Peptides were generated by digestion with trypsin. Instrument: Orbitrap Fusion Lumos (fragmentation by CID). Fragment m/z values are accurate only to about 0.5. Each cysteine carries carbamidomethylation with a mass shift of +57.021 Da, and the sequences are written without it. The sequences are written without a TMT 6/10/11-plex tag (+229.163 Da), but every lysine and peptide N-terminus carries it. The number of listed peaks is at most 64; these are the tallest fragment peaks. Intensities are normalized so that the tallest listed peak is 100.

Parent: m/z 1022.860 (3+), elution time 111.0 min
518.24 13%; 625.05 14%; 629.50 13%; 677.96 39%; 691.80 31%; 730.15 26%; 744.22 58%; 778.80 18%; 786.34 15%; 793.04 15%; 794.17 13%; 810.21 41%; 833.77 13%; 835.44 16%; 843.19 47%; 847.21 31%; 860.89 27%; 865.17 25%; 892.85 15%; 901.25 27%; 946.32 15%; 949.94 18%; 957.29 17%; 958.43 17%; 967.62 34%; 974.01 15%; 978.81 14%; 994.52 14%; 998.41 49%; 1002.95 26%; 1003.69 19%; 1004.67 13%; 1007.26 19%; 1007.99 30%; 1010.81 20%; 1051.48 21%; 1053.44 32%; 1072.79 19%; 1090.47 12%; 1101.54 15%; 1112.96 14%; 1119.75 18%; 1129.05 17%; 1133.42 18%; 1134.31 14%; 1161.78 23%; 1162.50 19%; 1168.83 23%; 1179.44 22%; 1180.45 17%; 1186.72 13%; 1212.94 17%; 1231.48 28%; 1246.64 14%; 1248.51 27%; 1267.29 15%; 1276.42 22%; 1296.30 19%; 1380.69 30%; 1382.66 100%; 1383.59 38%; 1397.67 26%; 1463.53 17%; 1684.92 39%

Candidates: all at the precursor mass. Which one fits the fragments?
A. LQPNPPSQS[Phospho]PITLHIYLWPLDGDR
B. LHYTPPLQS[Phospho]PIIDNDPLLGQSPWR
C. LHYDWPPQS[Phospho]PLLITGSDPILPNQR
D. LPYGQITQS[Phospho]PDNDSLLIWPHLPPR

B, i.e. LHYTPPLQS[Phospho]PIIDNDPLLGQSPWR.

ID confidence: strong
Ions assigned: b_9-98^2 or b_3-18 = 625.05, y_6 = 730.15, b_4 = 744.22, b_11^2 = 778.80, b_12-98^2 = 786.34, b_12^2 = 835.44, y_7 = 843.19, y_15^2 = 860.89, b_13^2 = 892.85, b_14^2 = 949.94, b_15-98^2 = 958.43, b_15-18^2 = 998.41, b_15^2 or b_16-98^2 = 1007.26, b_7 = 1051.48, y_9 = 1053.44, y_20-98^2 or b_17^2 = 1112.96, y_20^2 = 1161.78, b_8 = 1179.44, b_8 13C = 1180.45, y_21^2 or b_20-98^2 = 1212.94, b_9-98 = 1248.51, b_23-98^2 or y_12 = 1397.67